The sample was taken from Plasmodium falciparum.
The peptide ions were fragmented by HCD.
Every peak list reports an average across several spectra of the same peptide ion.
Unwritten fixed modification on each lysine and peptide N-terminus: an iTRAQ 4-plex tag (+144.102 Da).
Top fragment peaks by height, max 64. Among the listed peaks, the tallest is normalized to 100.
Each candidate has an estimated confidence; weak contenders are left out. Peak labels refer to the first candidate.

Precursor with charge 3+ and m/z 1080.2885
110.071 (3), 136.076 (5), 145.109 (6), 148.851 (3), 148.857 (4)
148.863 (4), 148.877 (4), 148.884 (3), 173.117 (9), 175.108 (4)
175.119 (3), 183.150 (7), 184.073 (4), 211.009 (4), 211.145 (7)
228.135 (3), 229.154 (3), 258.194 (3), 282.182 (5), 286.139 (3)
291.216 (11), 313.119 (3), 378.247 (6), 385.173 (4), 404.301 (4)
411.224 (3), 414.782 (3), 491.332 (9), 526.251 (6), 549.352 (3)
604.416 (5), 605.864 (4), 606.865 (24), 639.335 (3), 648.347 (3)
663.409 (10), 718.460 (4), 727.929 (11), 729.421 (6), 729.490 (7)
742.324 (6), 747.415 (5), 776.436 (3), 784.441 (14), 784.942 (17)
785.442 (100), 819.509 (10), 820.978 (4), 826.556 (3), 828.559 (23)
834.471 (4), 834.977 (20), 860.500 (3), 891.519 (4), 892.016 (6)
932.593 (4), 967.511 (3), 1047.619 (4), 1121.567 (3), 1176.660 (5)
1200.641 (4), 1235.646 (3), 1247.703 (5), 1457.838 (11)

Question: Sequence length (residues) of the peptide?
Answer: 26 amino acid residues.

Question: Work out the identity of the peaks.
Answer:
y1 +K 291.216
y2 +S 378.247
y3 +L 491.332
y4 +I 604.416
y5 +N 718.460
y6 +T 819.509
y7 +I 932.593
y8 +D 1047.619
y9 +E 1176.660
y10 +A 1247.703
y12 +PL 1457.838
y12²⁺ 729.421
b1 +L 258.194
b4 +AQK 729.490
b5 +V 828.559
b5²⁺ 414.782
b8²⁺ +PTA 549.352
b9²⁺ +D 606.865
b10²⁺ +L 663.409
b11²⁺ +E 727.929
b12²⁺ +D 785.442
b13²⁺ +V 834.977
b14²⁺ +L 891.519
b12-H2O²⁺ 776.436
int LP-CO 183.150
int LP 211.145
int NI 228.135
int PLA 282.182
int PTAD 385.173
int PLAE 411.224
int PLAED 526.251
int PLAEDI 639.335
intact tag 145.109
b14²⁺ isotope 892.016

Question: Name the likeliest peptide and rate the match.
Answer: LAQKVPTADLEDVLPLAEDITNILSK 0.99

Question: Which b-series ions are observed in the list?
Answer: b1, b4, b5, b8, b9, b10, b11, b12, b13 and b14.

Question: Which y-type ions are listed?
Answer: y1, y2, y3, y4, y5, y6, y7, y8, y9, y10 and y12.

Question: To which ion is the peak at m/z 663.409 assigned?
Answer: Ion: b10²⁺. m/z: 663.409. Corresponds to the first 10 residues (LAQKVPTADL), charge 2+.